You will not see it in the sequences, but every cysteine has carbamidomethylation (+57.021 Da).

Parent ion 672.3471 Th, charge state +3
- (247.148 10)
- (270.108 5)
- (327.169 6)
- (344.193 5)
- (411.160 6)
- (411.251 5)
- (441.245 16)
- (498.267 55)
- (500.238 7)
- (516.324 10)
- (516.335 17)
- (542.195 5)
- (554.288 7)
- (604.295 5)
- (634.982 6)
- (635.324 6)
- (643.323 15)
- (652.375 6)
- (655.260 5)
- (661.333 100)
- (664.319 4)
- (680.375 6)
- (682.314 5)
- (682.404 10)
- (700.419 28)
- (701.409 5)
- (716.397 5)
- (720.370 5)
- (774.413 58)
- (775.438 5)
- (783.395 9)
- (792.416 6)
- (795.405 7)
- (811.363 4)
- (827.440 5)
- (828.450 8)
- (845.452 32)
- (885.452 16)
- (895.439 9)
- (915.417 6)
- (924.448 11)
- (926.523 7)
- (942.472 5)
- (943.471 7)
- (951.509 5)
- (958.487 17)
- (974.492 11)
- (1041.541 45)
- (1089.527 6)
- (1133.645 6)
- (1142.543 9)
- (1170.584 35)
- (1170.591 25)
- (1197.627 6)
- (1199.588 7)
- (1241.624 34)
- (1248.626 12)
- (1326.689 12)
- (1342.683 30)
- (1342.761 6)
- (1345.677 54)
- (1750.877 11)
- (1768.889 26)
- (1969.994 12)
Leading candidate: VFLRPSPEDEAIYGPNT(-18.01)K (0.90)
Modified residues: dehydration on T17; Formula: C92H139N23O28; Error: +1.7 ppm; Bond coverage: 12 of 17; Protein match: Tight junction protein 2 (Tjp2, Q9Z0U1); Protein's organism: Mus musculus; Observed mass: 2014.019 Da; Order not fixed by the main ion series: L3-R4, P5-S6, P7-E8, N16-K18
Peaks accounted for: 247.148 -> b_2+ | 327.169 -> y_3-NH3+ | 344.193 -> y_3+ | 441.245 -> y_4+ | 498.267 -> y_5+ | 516.335 -> b_4+ | 643.323 -> y_6-H2O+ | 655.260 -> internal-PSPEDE | 661.333 -> y_6+ | 682.404 -> b_6-H2O+ | 700.419 -> b_6+ | 774.413 -> y_7+ | 827.440 -> y_8-H2O+ | 845.452 -> y_8+ | 926.523 -> b_8+ | 958.487 -> y_17++ | 974.492 -> y_9+ | 1041.541 -> b_9+ | 1089.527 -> y_10+ | 1170.584 -> b_10+ | 1241.624 -> b_11+ | 1750.877 -> y_16-H2O+ | 1768.889 -> y_16+

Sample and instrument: organism=Mus musculus. Sample details: material: bone marrow myeloma cells; treatment: immunoprecipitation with anti-YBX1 antibody; extract: YBX1 immunoprecipitate, in-gel trypsin digest. Cleaved with trypsin. Tandem mass spectra were obtained on Q Exactive HF by means of CID fragmentation.